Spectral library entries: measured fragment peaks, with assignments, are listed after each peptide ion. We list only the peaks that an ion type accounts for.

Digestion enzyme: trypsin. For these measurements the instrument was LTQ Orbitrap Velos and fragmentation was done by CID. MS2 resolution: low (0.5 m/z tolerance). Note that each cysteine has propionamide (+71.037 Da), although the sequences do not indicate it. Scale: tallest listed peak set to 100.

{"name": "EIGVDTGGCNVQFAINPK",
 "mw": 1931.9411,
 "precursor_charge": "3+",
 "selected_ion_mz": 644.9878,
 "ms2": [[244.06,10,"y2"],[358.20,27,"y3"],[381.19,14,"b4-H2O"],[471.28,29,"y4"],[496.26,9,"b5-H2O"],[514.28,9,"b5"],[542.32,39,"y5"],[558.69,64,"b11(2+)"],[597.34,11,"b6-H2O"],[613.95,15,"b12-H2O(2+)"],[622.85,39,"b12(2+)"],[631.48,10,"y11(2+)"],[660.11,11,"y12(2+)"],[689.41,88,"y6"],[690.41,16,"y6 isotope"],[696.44,57,"b13(2+)"],[710.50,28,"y13(2+)"],[723.02,11,"b14-H2O(2+)"],[731.92,74,"b14(2+)"],[768.01,63,"y14(2+)"],[788.51,72,"b15(2+)"],[817.46,100,"y7"],[818.44,21,"y7 isotope"],[845.59,30,"b16(2+)"],[1017.43,20,"b10"],[1116.56,17,"b11"],[1244.59,12,"b12"]]}
Match confidence: almost certain, 99%